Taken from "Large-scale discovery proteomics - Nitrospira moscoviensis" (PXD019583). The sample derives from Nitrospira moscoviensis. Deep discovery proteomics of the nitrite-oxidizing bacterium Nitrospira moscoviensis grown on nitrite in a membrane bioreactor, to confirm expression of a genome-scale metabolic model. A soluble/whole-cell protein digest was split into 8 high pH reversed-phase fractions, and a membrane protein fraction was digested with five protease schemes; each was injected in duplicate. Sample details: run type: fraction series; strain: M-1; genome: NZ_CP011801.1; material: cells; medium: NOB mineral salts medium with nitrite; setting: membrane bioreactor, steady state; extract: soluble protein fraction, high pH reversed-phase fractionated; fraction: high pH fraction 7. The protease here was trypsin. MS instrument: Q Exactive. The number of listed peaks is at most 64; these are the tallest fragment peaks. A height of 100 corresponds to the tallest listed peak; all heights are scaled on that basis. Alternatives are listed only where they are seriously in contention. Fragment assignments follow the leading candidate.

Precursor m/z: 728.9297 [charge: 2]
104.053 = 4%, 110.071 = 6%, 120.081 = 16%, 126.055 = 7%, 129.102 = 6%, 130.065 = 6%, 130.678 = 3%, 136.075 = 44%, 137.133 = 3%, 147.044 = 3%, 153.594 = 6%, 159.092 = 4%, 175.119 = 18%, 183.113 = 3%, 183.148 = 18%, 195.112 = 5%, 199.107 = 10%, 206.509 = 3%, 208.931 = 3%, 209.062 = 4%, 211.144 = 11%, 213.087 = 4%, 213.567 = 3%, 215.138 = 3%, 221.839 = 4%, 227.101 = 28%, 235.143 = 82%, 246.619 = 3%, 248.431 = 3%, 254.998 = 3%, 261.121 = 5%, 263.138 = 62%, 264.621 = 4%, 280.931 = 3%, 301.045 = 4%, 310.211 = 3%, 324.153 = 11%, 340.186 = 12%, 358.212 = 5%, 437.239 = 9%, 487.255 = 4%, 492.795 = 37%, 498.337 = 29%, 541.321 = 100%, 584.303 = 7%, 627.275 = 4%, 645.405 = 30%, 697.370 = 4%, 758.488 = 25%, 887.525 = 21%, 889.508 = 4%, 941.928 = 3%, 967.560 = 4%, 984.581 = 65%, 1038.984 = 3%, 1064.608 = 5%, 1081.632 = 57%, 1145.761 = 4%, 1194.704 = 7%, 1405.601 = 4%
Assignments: 175.12 y1 +R; 498.34 y4 +PIL; 645.41 y5 +F; 758.49 y6 +I; 887.53 y7 +E; 984.58 y8 +P; 492.80 y8^2; 1081.63 y9 +P; 541.32 y9^2; 263.14 b2 +YV; 967.56 y8-NH3; 1064.61 y9-NH3; 358.21 b3-H2O; 235.14 a2; 183.15 LP-CO internal; 195.11 PP internal; 199.11 PE-CO internal; 211.14 LP internal; 227.10 PE internal; 310.21 VLP internal; 324.15 PPE internal; 340.19 PEI internal; 437.24 LPPE internal; 487.26 PEIF internal; 584.30 PPEIF internal; 120.08 Imm-F; 136.08 Imm-Y
Putative peptide: YVLPPEIFPILR (0.99)
Mods: none | Calculated monoisotopic mass: 1455.8490 Da | Error: -2.8 ppm | Bonds covered: 8 of 11 | Precursor neutral mass: 1455.845 Da